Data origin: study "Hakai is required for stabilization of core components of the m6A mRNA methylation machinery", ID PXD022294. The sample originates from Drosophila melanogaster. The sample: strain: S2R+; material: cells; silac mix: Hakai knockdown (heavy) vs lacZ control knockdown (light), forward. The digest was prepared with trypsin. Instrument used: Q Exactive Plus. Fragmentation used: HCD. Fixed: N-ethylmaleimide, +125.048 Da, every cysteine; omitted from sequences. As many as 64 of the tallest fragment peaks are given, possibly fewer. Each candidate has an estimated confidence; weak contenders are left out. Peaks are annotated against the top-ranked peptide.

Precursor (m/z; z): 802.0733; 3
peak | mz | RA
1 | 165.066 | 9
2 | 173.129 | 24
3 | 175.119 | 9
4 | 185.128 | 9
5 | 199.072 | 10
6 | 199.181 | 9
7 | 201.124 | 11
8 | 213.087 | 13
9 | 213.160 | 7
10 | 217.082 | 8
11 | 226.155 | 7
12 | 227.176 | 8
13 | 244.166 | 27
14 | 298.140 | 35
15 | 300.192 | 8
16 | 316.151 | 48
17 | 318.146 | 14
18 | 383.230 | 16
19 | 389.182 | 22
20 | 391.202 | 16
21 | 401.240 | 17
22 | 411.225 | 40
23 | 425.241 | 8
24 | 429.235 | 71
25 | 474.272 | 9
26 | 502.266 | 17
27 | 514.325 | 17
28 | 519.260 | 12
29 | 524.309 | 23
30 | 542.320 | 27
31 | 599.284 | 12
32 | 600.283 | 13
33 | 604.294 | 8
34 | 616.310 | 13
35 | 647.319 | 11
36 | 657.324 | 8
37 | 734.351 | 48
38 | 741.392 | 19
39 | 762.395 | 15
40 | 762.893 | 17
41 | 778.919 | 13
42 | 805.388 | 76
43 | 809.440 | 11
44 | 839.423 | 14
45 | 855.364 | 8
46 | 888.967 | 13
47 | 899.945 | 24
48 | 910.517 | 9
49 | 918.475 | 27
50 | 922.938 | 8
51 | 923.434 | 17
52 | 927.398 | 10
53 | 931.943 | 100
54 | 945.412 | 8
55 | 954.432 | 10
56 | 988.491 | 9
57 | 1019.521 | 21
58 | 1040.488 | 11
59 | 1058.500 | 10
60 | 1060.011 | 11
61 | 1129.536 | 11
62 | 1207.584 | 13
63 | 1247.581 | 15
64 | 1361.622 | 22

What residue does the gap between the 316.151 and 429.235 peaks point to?
The residue mass of leucine or isoleucine (L/I) is 113.084, which matches the gap of 113.084.

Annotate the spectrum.
y(2) +PK	244.17
y(3) +M[Oxidation]	391.20
y(4) +Q	519.26
y(5) +Q	647.32
y(6) +S	734.35
y(7) +A	805.39
y(8) +I	918.48
y(9) +T	1019.52
y(10) +C	1247.58
y(11) +N	1361.62
y(16) 2+	931.94
y(17) 2+ +I	988.49
b(2) +ES	217.08
b(3) +V	316.15
b(4) +L	429.24
b(5) +I	542.32
y(2)-H2O	226.16
y(7)-CH4SO	741.39
y(16)-CH4SO 2+	899.95
y(16)-H2O 2+	922.94
y(16)-NH3 2+	923.43
b(2)-H2O	199.07
b(3)-H2O	298.14
b(4)-H2O	411.23
b(5)-H2O	524.31
a(4)	401.24
a(5)	514.33
int(AL)	185.13
int(LI-CO)	199.18
int(VL)	213.16
int(LI)	227.18
int(SVL)	300.19
int(PGY)	318.15
int(PGYA)	389.18
int(PGYAL)	502.27
int(PGYALN)	616.31

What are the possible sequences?
ESVLIPGYALNCTIASQQM[Oxidation]PK - confident

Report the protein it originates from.
T-complex protein 1 subunit alpha (CCT1, P12613), residues 210 to 230.

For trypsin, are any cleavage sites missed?
It has none.

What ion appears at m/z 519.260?
That's y(4) at m/z 519.260, in other words the last 4 residues (QMPK), charge 1+.

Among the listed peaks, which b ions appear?
b2, b3, b4 and b5.